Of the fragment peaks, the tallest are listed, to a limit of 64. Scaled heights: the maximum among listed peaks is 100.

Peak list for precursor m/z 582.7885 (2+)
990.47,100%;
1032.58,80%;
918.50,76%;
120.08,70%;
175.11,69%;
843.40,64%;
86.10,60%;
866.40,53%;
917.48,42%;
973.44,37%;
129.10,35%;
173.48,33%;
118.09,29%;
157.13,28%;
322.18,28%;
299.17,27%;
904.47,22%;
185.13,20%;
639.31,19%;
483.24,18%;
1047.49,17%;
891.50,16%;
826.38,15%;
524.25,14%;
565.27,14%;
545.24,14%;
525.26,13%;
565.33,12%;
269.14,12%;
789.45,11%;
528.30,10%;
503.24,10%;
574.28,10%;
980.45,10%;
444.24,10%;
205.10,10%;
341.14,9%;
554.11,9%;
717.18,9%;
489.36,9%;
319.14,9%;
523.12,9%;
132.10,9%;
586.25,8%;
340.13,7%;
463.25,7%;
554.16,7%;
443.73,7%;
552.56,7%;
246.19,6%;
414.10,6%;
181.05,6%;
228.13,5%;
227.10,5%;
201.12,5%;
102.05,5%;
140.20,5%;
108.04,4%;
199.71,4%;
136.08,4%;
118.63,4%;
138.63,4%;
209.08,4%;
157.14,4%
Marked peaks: {"118.09": "y1+ +V", "175.11": "y2+ +G", "322.18": "y3+ +F", "866.40": "y8+", "980.45": "y9+ +N", "185.13": "b2+ +AI", "299.17": "b3+ +N", "525.26": "b5+ +PE", "639.31": "b6+ +N", "843.40": "b8+ +GF", "990.47": "b9+ +F", "1047.49": "b10+ +G", "826.38": "b8-NH3+", "973.44": "b9-NH3+", "157.13": "a2+", "574.28": "parent-NH3++", "205.10": "internal-GF", "227.10": "internal-PE", "228.13": "internal-IN", "319.14": "internal-NGF", "341.14": "internal-NPE", "545.24": "internal-PENGF", "86.10": "L/I immonium", "102.05": "E immonium", "120.08": "F immonium"}
Best hit: AINPENGFFGV
Est. probability: 99%
Could also be: none close
PTMs: none
Explained intensity: 56%
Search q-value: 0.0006

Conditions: Organism of origin: Homo sapiens. Experimental condition: run type: fraction series; strain: SK-N-MC expressing HLA-A*02:01; material: cells; health: Ewing sarcoma; treatment: untreated; extract: HLA class I peptides (bb7.2 immunoprecipitation); fraction: 10. Keep in mind that nobody digested this sample with a protease before measuring it. Acquired on Orbitrap Fusion.